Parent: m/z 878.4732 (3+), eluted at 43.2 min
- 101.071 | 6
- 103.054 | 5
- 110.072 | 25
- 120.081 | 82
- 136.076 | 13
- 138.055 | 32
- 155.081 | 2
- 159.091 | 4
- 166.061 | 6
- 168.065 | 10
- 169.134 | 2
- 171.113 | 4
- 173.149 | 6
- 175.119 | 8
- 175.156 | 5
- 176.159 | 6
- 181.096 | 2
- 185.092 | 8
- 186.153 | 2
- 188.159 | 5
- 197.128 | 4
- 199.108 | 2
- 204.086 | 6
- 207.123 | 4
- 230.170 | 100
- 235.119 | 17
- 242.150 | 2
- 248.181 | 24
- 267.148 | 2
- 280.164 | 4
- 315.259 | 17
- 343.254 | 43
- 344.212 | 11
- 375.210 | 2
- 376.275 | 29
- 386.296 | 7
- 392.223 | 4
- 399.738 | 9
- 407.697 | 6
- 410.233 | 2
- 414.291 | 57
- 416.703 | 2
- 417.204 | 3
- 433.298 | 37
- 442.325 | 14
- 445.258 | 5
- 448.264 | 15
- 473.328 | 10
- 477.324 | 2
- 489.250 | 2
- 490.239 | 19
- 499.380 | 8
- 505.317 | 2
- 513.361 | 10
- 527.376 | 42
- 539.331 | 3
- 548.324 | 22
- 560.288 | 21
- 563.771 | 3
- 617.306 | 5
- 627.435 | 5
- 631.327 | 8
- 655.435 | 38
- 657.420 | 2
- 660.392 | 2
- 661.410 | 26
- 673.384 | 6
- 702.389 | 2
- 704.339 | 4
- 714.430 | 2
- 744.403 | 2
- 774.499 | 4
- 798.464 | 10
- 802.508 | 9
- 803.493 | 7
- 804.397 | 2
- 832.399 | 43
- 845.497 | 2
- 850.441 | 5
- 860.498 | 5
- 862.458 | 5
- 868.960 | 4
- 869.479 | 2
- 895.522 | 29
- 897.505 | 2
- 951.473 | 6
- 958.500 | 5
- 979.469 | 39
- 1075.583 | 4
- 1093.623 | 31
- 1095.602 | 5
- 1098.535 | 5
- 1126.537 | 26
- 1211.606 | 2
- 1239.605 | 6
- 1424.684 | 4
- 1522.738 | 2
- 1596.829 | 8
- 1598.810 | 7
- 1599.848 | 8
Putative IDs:
* [+229.1629]-NTN[+0.9840]GSQFFITTVPTPHLDGK[+229.1629] 99%
Modified residues: a TMT 6/10/11-plex tag on the N-terminus, deamidation on N3 and a TMT 6/10/11-plex tag on K20
Elemental formula: C113[13C]8H187N27[15N]2O36
Monoisotopic mass: 2632.3903 Da
Organism: Homo sapiens
Neutral mass: 2632.398 Da
Peaks accounted for: y1 +K[+229.1629] (376.275); y2 +G (433.298); y3 +D (548.324); y4 +L (661.410); y5 +H (798.464); y5^2 (399.738); y6 +P (895.522); y6^2 (448.264); y8 +PT (1093.623); b1 +[+229.1629]-N (344.212); b2 +T (445.258); b3 +N[+0.9840] (560.288); b4 +G (617.306); b5 +S (704.339); b6 +Q (832.399); b7 +F (979.469); b8 +F (1126.537); b9 +I (1239.605); b11-17 (1424.684); a7 (951.473); a8 (1098.535); Imm-Q (101.071); Imm-H (110.072); Imm-F (120.081); intact tag (230.170)

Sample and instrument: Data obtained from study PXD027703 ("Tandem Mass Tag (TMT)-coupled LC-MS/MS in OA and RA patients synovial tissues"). Species of origin: Homo sapiens. Protease used: trypsin. Precursors were fragmented using HCD; instrument: Q Exactive.